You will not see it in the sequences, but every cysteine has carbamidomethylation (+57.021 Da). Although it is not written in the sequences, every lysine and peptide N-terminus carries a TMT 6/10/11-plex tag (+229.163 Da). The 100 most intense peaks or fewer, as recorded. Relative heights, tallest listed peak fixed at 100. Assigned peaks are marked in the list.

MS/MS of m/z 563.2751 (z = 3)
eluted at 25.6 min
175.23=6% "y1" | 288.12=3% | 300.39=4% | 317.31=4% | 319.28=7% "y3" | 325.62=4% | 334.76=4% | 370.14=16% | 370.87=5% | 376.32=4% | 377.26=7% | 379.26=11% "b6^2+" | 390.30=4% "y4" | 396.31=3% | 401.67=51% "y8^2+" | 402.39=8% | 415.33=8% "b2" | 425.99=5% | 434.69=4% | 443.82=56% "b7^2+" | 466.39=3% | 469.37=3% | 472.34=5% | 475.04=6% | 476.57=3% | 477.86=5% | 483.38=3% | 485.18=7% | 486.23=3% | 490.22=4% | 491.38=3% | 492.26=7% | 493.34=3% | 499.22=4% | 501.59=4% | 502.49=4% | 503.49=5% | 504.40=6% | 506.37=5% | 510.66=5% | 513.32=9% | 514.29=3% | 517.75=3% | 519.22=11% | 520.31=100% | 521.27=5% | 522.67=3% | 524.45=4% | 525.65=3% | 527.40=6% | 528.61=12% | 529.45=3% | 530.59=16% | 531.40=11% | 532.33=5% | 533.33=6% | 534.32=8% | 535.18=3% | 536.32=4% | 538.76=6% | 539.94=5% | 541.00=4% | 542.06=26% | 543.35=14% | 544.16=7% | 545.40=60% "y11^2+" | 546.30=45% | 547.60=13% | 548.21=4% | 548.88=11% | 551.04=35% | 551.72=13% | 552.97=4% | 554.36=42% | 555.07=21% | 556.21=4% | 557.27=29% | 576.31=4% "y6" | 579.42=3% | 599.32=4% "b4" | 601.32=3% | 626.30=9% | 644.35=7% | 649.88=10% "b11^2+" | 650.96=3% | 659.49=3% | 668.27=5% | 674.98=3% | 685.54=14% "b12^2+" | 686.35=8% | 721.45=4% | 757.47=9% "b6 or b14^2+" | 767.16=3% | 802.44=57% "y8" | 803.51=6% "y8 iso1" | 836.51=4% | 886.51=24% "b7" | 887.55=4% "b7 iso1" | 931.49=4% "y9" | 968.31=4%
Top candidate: GQPSSAEPEDAAGSR
Assignment confidence: secure, 99%
Elemental formula: C65[13C]4H111N20[15N]O28 | Error: +1.3 ppm | Bond coverage: 8 of 14 | Protein: Tumor necrosis factor alpha-induced protein 2 (TNFAIP2, Q03169) | Location: 55-69 | Precursor neutral mass: 1686.803 Da | Stretches of unproven order: G1-Q2, P3-S4, S5-A6, P8-E9, D10-A11, G13-S14

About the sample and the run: The sample derives from Homo sapiens. Cleaved with trypsin. Recorded with CID fragmentation (instrument: Orbitrap Fusion Lumos). MS2 resolution: low (0.5 m/z tolerance).